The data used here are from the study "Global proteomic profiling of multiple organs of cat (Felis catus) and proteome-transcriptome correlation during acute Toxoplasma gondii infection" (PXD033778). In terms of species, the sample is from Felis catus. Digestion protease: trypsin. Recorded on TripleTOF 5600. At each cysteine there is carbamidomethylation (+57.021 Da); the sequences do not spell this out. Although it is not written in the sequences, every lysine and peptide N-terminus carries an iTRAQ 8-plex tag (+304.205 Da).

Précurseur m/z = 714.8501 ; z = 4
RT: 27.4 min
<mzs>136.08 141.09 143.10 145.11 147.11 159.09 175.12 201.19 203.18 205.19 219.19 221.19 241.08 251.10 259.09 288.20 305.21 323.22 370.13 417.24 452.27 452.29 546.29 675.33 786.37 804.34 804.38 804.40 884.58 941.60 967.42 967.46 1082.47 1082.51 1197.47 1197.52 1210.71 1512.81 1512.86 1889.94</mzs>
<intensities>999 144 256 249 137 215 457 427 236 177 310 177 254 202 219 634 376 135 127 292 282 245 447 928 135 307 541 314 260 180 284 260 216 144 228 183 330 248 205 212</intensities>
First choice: FKGPGDTSNFDDYEEEEIR
Assignment confidence: almost certain
Also possible: -
Intensity explained: 64%; Bonds covered: 14 of 18; Neutral mass: 2855.371 Da; Stretches of unproven order: P4-D6, T7-N9
Assignments: 136.08 is imm Y | 675.33 is y5+ | 288.20 is y2+ | 804.38 is y6+ | 175.12 is y1+ | 546.29 is y4+ | 305.21 is whole tag | 1210.71 is b6+ | 417.24 is y3+ | 967.42 is y7+ | 884.58 is b2+ | 241.08 is int EE-H2O | 1512.81 is b9+ | 452.29 is b1+ | 1197.47 is y9+ | 259.09 is int EE | 1082.47 is y8+ | 1889.94 is b12+ | 941.60 is b3+ | 1082.51 is b14-H2O++ | 786.37 is y6-H2O+